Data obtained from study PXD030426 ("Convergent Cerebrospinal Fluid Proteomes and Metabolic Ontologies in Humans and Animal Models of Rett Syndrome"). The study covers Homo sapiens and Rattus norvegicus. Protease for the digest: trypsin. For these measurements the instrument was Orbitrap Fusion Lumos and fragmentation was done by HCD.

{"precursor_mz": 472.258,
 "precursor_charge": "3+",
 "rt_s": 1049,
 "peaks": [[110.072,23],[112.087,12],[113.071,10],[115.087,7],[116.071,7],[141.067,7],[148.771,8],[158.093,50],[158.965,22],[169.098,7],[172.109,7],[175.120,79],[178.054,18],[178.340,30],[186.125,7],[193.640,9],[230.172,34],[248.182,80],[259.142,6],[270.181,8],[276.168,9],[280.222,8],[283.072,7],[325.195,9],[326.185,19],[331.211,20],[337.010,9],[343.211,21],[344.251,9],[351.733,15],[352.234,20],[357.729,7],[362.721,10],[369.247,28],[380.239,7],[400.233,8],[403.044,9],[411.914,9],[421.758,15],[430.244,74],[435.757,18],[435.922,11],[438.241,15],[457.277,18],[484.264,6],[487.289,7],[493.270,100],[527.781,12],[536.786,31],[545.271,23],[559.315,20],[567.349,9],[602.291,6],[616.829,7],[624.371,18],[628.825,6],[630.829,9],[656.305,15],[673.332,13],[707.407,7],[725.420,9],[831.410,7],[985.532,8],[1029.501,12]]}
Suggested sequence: [TMT6plex]-RPTGTQDSPAR
How sure: very strong, 99%
Formula: C55[13C]4H100N19[15N]O20 | Calculated mass: 1413.7527 Da | Share of listed intensity explained: 53% | Backbone bonds with an ion: 6 of 10 | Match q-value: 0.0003 | Order taken from the database: P2-T5, P9-A10
Fragment ions:
  112.09 immonium R-NH3
  158.09 y1-NH3
  169.10 int. PA
  172.11 y3^2
  175.12 y1
  193.64 b1^2
  230.17 tag ion
  326.19 y3-NH3
  343.21 y3
  362.72 b5-H2O^2
  430.24 y4
  435.76 b6^2
  484.26 b7-H2O^2
  493.27 b7^2
  527.78 b8-H2O^2
  536.79 b8^2
  545.27 y5
  567.35 b3-NH3
  624.37 b4-NH3
  656.31 y6-NH3
  673.33 y6
  725.42 b5-NH3
  985.53 b7
  1029.50 y10